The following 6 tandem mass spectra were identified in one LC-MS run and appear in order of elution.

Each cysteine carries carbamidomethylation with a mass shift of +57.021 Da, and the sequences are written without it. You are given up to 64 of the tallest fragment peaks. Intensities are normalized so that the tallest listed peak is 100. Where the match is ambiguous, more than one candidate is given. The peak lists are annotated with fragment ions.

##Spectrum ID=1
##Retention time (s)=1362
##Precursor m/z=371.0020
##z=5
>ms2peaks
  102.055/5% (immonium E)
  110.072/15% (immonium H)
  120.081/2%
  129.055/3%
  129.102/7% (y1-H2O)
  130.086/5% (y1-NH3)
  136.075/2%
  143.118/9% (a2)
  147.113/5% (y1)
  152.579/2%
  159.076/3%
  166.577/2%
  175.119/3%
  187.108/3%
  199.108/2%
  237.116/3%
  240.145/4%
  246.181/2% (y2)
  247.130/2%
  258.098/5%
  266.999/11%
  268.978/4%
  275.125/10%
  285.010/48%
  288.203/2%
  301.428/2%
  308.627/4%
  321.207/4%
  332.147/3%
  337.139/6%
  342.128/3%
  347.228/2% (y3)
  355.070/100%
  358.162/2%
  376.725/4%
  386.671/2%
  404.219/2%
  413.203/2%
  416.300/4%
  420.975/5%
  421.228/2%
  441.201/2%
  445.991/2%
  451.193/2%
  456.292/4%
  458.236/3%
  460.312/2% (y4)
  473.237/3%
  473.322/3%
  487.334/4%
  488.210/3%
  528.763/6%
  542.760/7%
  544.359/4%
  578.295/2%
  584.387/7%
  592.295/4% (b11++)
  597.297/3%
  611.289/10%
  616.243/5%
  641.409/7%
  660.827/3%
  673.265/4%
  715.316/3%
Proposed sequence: AVSREDSQRPGAHLTVK
Assignment confidence: 90%
Other contenders: n/a
PTMs: none
Monoisotopic mass: 1849.9759 Da
Order taken from the database: A1-G11, A12-H13

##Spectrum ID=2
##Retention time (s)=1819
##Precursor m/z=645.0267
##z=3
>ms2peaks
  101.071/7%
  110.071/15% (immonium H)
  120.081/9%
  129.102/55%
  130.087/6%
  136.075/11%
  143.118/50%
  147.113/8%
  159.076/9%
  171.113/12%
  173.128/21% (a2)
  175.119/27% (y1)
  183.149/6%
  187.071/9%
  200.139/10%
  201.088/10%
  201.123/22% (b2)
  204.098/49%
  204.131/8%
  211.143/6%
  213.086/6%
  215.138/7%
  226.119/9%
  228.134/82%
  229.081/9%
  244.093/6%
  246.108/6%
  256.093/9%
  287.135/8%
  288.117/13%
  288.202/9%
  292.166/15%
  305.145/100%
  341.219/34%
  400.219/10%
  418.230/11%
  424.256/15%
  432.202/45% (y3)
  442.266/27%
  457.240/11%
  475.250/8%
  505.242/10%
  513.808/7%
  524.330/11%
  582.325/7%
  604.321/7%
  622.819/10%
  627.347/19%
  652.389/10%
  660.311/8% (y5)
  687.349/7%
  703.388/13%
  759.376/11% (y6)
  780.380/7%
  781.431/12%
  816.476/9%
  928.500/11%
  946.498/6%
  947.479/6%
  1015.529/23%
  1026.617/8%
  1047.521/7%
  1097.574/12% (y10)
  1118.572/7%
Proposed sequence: TVIAHVSKPGAIVLDPCR
Assignment confidence: 90%
Other contenders: n/a
PTMs: only the fixed ones
Monoisotopic mass: 1932.0615 Da
Order taken from the database: T1-V2, I3-K8, P9-I12, L14-D15, P16-C17

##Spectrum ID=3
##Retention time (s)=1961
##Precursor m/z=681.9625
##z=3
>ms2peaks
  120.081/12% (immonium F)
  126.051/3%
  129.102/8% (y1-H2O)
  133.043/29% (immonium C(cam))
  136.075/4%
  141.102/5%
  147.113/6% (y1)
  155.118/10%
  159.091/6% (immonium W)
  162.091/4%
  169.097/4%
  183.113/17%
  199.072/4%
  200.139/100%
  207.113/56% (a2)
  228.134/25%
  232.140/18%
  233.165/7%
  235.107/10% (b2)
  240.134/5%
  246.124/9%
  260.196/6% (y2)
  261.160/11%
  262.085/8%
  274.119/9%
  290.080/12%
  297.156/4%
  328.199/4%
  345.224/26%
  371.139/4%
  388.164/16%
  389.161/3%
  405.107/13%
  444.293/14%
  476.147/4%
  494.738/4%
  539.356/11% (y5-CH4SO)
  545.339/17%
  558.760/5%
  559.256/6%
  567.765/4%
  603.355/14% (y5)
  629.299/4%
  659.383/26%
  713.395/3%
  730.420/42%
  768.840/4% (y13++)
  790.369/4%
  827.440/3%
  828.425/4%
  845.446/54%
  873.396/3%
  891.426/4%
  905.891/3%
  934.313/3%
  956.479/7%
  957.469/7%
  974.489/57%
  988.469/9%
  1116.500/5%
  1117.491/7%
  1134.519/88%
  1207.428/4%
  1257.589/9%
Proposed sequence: SFSWDNCDEGKDPM(ox)VLK
Assignment confidence: 90%
Other contenders: n/a
PTMs: oxidation on M14
Monoisotopic mass: 2042.8714 Da
Order taken from the database: S1-F2, S3-W4, D5-D12, P13-V15

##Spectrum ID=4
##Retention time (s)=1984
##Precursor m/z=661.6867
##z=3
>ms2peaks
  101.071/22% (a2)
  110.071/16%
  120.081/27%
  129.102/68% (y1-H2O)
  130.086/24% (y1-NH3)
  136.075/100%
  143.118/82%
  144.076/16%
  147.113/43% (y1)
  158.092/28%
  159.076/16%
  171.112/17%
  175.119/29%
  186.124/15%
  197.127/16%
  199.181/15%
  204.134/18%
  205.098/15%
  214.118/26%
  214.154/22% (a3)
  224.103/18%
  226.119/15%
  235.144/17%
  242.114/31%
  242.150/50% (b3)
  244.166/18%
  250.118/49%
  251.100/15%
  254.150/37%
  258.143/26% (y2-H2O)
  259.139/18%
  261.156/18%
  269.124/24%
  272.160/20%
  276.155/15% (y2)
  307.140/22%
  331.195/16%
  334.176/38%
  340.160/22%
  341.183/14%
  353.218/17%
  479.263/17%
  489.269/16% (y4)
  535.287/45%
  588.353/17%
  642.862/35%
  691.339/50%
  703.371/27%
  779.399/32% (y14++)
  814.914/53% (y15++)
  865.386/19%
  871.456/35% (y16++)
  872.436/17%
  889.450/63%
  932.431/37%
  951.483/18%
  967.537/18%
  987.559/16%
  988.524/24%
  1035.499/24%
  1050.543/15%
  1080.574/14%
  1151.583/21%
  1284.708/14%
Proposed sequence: AGLLAGDRLVEVNGENVEK
Assignment confidence: 90%
Other contenders: n/a
PTMs: none
Monoisotopic mass: 1982.0433 Da
Order taken from the database: A1-L3, G6-E15, N16-V17

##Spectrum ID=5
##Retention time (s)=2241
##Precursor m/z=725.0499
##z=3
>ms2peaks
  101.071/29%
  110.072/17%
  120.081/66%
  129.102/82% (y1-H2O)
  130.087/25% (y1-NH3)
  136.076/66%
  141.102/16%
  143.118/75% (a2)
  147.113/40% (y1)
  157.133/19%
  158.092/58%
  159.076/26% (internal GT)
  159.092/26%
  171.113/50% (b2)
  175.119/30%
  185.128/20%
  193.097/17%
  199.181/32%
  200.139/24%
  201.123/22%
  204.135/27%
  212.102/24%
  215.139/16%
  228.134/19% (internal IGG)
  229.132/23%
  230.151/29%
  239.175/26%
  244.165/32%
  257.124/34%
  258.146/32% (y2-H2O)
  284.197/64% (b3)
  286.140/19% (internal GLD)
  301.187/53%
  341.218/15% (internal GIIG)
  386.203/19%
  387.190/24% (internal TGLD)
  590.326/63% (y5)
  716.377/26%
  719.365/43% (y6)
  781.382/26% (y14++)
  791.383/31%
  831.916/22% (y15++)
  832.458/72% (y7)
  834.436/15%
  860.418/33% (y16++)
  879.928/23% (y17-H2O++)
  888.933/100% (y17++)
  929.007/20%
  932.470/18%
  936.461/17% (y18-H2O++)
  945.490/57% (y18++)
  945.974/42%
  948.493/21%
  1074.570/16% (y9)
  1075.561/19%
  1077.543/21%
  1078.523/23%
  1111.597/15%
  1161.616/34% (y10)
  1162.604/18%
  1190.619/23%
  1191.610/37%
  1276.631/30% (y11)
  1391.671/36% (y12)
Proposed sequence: IGIIGGTGLDDSEILEGRTEK
Assignment confidence: 99%
Other contenders: n/a
PTMs: none
Monoisotopic mass: 2172.1274 Da
Order taken from the database: I1-G2, G8-L9, E13-I14, G17-E20

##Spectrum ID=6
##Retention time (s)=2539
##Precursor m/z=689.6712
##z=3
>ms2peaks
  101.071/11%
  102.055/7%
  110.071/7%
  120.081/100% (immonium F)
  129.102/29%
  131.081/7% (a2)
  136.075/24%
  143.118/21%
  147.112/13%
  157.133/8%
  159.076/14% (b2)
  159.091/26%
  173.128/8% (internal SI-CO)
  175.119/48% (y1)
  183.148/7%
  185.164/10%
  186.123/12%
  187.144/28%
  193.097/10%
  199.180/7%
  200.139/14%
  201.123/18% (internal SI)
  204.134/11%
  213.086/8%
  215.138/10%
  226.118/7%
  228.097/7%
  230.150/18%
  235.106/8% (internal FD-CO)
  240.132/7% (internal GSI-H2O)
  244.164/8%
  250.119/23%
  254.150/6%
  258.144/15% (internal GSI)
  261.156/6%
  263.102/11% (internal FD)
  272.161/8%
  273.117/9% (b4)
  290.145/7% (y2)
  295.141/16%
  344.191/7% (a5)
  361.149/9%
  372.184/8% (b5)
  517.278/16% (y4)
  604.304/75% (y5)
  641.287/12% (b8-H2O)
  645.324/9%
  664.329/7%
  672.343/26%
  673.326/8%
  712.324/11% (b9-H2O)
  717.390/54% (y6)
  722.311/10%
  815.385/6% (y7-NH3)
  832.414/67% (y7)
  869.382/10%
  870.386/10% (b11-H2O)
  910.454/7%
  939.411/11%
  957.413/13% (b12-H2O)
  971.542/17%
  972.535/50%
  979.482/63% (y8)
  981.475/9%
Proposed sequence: GTGGVDTAATGSIFDISNLDR
Assignment confidence: 99%
Other contenders: n/a
PTMs: none
Monoisotopic mass: 2065.9916 Da
Order taken from the database: G1-T2, D6-I13, N18-L19

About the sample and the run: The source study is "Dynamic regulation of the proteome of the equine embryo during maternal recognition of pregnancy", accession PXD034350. Taxon: Equus caballus. The study examines how the proteome and transcriptome of the equine embryo change during maternal recognition of pregnancy. Embryos were collected by uterine flushing from mares on days 10 to 13 after ovulation, and proteins were compared mainly between small (≤5 mm) and large (≥7 mm) embryos. Sample details: material: embryo (conceptus). The protein sample was treated with trypsin for digestion. MS2 spectra: HCD, acquired on Q Exactive HF.